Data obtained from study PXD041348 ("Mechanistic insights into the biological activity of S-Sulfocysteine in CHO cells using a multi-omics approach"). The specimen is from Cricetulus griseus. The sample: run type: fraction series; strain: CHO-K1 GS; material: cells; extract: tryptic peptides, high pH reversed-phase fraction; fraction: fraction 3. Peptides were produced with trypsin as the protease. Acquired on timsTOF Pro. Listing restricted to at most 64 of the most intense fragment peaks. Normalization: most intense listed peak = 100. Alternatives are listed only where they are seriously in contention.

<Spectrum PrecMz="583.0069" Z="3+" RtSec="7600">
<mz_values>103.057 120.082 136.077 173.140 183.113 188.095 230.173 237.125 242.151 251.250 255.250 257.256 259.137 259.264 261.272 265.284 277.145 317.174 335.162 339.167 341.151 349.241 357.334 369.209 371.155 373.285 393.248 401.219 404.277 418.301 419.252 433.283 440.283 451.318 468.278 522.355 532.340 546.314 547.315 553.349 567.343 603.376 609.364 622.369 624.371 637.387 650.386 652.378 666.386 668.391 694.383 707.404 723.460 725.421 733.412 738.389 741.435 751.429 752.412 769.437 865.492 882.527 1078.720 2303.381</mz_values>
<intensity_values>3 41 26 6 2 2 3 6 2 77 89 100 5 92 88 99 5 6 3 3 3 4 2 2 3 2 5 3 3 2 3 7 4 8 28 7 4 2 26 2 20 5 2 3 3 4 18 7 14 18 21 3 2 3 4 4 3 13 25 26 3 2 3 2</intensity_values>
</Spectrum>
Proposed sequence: (+304.21)-YVTTILDDAK(+304.21) [0.99]
Modified residues: a TMTpro tag on the N-terminus and a TMTpro tag on K10 | Precursor error: -4.1 ppm | Explained intensity: 20% | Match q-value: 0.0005 | Observed mass: 1745.999 Da
What each peak is:
ion	m/z
imm Y	136.077
a1	440.283
y1	451.318
b1	468.278
y2	522.355
b2	567.343
y3	637.387
b3-18	650.386
b3	668.391
b4-18	751.429
y4	752.412
b4	769.437
y5	865.492
b5	882.527